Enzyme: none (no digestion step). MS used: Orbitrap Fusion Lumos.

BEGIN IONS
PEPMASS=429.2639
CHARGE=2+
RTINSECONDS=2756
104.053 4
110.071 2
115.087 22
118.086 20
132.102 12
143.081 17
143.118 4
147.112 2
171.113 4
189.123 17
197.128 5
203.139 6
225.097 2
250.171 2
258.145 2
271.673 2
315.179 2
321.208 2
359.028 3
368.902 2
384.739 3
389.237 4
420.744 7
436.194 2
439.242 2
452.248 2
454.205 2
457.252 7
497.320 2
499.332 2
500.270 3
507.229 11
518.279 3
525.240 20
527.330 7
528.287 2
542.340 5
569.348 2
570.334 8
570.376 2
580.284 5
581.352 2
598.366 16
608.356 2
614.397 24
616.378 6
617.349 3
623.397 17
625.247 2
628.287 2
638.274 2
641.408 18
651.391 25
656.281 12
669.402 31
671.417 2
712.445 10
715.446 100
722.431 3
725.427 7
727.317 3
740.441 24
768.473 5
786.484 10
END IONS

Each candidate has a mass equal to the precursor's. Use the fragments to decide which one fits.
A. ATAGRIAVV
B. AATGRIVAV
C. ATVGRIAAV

The answer is AATGRIVAV, option B. A count of matched b and y ions gives 6 for A, 10 for B and 6 for C.

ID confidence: 99%
Assigned peaks:
115.087: a2
118.086: y1
143.081: b2
171.113: y2-H2O
189.123: y2
315.179: int(TGR)
384.739: y8-H2O++
439.242: b5-H2O
457.252: b5
542.340: a6
570.334: b6
614.397: y6
641.408: a7
651.391: b7-H2O
669.402: b7
712.445: a8
715.446: y7
722.431: b8-H2O
740.441: b8
768.473: y8-H2O
786.484: y8